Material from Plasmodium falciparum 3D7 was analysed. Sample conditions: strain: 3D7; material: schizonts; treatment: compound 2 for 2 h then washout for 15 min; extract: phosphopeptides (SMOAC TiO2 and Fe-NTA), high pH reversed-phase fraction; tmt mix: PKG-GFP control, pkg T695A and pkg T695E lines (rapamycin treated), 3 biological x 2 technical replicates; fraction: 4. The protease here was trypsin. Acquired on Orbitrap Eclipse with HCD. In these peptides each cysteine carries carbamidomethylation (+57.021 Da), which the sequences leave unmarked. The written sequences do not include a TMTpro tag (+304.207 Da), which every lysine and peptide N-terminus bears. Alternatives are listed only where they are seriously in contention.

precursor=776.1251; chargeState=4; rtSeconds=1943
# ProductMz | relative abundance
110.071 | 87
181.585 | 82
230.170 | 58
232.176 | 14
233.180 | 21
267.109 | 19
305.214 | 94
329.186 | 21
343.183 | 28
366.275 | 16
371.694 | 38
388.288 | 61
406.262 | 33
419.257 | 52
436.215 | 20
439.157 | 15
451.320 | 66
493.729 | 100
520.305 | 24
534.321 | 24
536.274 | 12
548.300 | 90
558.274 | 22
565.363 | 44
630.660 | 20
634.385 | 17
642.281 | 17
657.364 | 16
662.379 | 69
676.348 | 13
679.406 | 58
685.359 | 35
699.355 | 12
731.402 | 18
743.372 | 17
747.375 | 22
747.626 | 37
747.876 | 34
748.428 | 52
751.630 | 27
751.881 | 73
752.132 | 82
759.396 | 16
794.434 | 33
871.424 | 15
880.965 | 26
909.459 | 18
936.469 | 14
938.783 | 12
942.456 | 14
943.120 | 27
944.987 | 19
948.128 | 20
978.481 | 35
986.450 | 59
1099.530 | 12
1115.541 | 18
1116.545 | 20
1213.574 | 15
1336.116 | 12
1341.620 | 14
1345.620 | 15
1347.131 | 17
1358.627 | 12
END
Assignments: {"451.320": "y1", "565.363": "y2", "679.406": "y3", "794.434": "y4", "909.459": "y5", "419.257": "b1", "548.300": "b2", "685.359": "b3", "343.183": "b3++", "371.694": "b4++", "871.424": "b5", "436.215": "b5++", "986.450": "b6", "493.729": "b6++", "1099.530": "b7", "1213.574": "b8", "944.987": "b11++", "662.379": "y3-NH3", "978.481": "y6-H3PO4", "1115.541": "y7-H3PO4", "558.274": "y7-H3PO4++", "1358.627": "y9-H3PO4", "936.469": "b11-NH3++", "520.305": "a2", "657.364": "a3", "751.630": "parent-H3PO4++++", "267.109": "EH internal", "439.157": "HGED internal", "110.071": "imm H", "305.214": "tag ion", "751.881": "parent-H3PO4++++ 13C", "752.132": "parent-H3PO4++++ 13C2", "1116.545": "y7-H3PO4 13C"}
Best hit: NEHGEDINKNEHS[Phospho]DDNNK (0.99)
Modified residues: phosphorylation on S13; Molecular formula: C106[13C]21H201N32[15N]6O49P; Matched intensity: 63%; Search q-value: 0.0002; Source protein: Selenocysteine-specific elongation factor, putative (PF3D7_0110100, Q8I243); Residues: 641-658; Organism: Plasmodium falciparum; Observed mass: 3100.471 Da